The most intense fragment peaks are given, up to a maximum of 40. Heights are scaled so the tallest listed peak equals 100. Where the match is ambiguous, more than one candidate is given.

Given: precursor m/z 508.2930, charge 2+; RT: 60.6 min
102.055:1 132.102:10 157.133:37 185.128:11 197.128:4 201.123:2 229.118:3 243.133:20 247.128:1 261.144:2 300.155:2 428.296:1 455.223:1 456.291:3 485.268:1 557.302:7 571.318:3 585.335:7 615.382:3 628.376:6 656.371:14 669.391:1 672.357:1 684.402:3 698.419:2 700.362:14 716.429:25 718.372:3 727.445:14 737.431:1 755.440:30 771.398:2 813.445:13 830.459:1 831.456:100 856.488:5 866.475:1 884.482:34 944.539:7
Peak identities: 132.10 (y1+ +L), 261.14 (y2+ +E), 615.38 (y5+ +RVV), 716.43 (y6+ +T), 831.46 (y7+ +D), 944.54 (y8+ +L), 185.13 (b2+ +AL), 300.16 (b3+ +D), 557.30 (b5+ +TR), 656.37 (b6+ +V), 755.44 (b7+ +V), 884.48 (b8+ +E), 243.13 (y2-H2O+), 698.42 (y6-H2O+), 813.45 (y7-H2O+), 737.43 (b7-H2O+), 866.48 (b8-H2O+), 157.13 (a2+), 628.38 (a6+), 727.45 (a7+), 856.49 (a8+), 201.12 (int. LD-CO), 229.12 (int. LD), 456.29 (int. TRVV), 102.06 (Imm-E)
Candidates, best first:
#1 ALDTRVVEL | 0.99
PTMs: none; Elemental formula: C44H78N12O15; Monoisotopic mass: 1014.5710 Da; Intensity explained: 89%; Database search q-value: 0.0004; Source protein: C-type lectin domain family 11 member A (CLEC11A, Q9Y240); Location: 131-139; Order taken from the database: none

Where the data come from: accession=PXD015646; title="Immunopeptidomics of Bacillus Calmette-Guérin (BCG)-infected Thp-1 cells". Recorded for this sample: organism: Homo sapiens infected with Mycobacterium bovis BCG; strain: THP-1; material: macrophage-like cells (PMA-differentiated); treatment: infection with BCG-GFP; extract: HLA class I-bound peptides (W6/32 immunoprecipitation); fraction: pooled odd HPLC fractions. Proteolytic digestion was not part of the sample preparation. Measured on Orbitrap Fusion Lumos.